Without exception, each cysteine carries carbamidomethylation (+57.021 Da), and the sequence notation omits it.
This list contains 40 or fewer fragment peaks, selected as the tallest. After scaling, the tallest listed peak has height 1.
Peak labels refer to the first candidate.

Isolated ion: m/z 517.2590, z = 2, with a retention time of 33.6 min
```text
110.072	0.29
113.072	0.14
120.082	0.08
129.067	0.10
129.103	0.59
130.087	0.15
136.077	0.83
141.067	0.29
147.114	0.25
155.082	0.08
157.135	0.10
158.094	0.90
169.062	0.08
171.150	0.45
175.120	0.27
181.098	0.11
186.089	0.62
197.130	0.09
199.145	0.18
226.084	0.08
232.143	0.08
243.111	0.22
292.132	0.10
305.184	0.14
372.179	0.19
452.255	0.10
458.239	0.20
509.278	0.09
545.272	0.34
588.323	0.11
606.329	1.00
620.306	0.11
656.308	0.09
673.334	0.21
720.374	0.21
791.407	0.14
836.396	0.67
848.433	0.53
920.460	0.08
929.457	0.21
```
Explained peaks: 147.11 = y1, 305.18 = y3, 452.26 = y4, 509.28 = y5, 606.33 = y6, 720.37 = y7, 791.41 = y8, 848.43 = y9, 186.09 = b2, 243.11 = b3, 129.10 = y1-H2O, 130.09 = y1-NH3, 588.32 = y6-H2O, 169.06 = b2-NH3, 226.08 = b3-NH3, 158.09 = a2, 129.07 = internal AG, 155.08 = internal PG, 120.08 = imm. F
Call: NAGANPGFGTK, 99%
Mods: none; Molecular formula: C44H68N14O15; Precursor error: +4.4 ppm; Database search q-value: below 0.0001; Protein: Mitochondrial 2-oxoglutarate/malate carrier protein (101740913, A0A8R2AL72); Protein positions: 102-112; Order not fixed by the main ion series: N1-A2, G9-T10

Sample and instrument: Biological source: Bombyx mori. Sample details: material: whole animal; time: egg, freshly laid (white); stage: egg. Digest: trypsin. Acquisition: HCD on Orbitrap Exploris 480.